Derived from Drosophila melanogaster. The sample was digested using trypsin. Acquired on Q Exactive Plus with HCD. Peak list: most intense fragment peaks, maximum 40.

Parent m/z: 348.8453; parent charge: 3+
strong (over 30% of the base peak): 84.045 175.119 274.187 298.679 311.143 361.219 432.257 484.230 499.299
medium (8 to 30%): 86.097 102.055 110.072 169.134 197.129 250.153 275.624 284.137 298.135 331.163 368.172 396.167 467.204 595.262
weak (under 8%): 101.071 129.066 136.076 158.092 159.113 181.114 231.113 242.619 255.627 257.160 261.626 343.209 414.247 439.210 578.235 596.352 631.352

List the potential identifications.
#1 EFHAQASVR - firm

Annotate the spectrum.
- immonium E-H2O, 84.05
- immonium Q, 101.07
- a1, 102.06
- immonium H, 110.07
- y1-NH3, 158.09
- y1, 175.12
- y3++, 181.11
- y2-NH3, 257.16
- y2, 274.19
- b5-H2O++, 298.14
- y3-H2O, 343.21
- y3, 361.22
- b3-H2O, 396.17
- y4-H2O, 414.25
- y4, 432.26
- b4-H2O, 467.20
- int FHAQ, 484.23
- b5-H2O, 595.26
- y6, 631.35